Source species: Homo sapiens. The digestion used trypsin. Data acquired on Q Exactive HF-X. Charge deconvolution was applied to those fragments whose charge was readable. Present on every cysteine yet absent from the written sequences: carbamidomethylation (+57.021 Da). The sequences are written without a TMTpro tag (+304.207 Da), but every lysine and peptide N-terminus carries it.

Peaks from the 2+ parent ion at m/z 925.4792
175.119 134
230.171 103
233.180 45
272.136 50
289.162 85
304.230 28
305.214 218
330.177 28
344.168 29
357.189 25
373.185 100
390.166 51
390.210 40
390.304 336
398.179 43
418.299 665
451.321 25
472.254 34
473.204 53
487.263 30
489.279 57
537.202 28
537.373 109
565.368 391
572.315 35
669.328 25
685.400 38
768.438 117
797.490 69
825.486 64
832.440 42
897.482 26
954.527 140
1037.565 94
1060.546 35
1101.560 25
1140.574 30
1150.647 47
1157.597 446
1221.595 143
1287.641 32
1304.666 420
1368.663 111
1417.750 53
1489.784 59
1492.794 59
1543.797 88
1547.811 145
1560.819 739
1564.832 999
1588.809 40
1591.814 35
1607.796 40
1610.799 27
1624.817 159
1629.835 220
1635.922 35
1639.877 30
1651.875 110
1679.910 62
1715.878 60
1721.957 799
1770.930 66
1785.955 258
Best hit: IFPYEM[Oxidation]LM[Oxidation]VTNR - very strong
Modifications: oxidation on M6 and oxidation on M8 | Molecular formula: C77[13C]7H133N17[15N]2O23S2 | Precursor error: -0.0 ppm | Explained intensity: 37% | Cleavages seen: 9 of 11 | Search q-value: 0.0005 | Precursor neutral mass: 1848.944 Da | Residues the ladder does not order: P3-Y4, L7-M8
Peak labels: y1 (175.119); y2-NH3 (272.136); y2 (289.162); intact tag (305.214); y3-NH3 (373.185); internal PYE (390.166); y3 (390.210); a1 (390.304); b1 (418.299); y4-NH3 (472.254); y4 (489.279); internal PYEM[Oxidation] (537.202); a2 (537.373); b2 (565.368); y5-CH4SO (572.315); y6-CH4SO (685.400); a4 (797.490); b4 (825.486); y7-CH4SO (832.440); b5 (954.527); b6-CH4SO (1037.565); b6 (1101.560); b7-CH4SO (1150.647); y10-CH4SO (1221.595); y11-CH4SO (1368.663); b10-H2O (1543.797)